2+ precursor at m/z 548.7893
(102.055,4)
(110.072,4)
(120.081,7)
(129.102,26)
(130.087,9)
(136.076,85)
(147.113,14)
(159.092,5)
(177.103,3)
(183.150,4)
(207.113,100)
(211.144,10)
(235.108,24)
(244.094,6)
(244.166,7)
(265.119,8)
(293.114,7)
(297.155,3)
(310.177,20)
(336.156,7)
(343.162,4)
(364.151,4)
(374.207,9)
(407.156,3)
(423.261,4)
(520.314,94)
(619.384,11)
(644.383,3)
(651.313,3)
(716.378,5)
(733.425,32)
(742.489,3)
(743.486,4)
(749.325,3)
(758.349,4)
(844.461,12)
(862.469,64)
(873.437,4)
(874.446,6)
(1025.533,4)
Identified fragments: y1 +K 147.113; y2 +Y 310.177; y3 +L 423.261; y4 +P 520.314; y5 +V 619.384; y6 +N 733.425; y7 +E 862.469; y8 +Y 1025.533; b2 +AY 235.108; b3 +E 364.151; y1-H2O 129.102; y1-NH3 130.087; y7-H2O 844.461; a2 207.113; a3 336.156; internal PL-CO 183.150; internal PL 211.144; internal EN 244.094; internal YE-CO 265.119; internal YE 293.114; internal ENV 343.162; internal PLY 374.207; internal YEN 407.156; Imm-E 102.055; Imm-Y 136.076
Potential peptides:
#1 AYENVPLYK - 99%
Elemental formula: C52H77N11O15
Error: +3.6 ppm
Neutral mass: 1095.564 Da
Residues whose order the peaks leave open: none

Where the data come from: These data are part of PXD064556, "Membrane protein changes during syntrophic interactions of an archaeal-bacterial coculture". Species in the dataset: Nitratidesulfovibrio vulgaris str. Hildenborough and Methanococcus maripaludis S2. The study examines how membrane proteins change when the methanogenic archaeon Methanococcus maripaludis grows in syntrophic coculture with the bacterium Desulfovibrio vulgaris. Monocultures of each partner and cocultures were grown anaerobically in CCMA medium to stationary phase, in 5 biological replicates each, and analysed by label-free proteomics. Experimental condition: treatment: monoculture; material: whole cells; medium: CCMA medium, anaerobic, 37 °C; time: stationary phase. The enzyme used for digestion was trypsin. Instrument used: Orbitrap Exploris 480. Fragmentation used: HCD.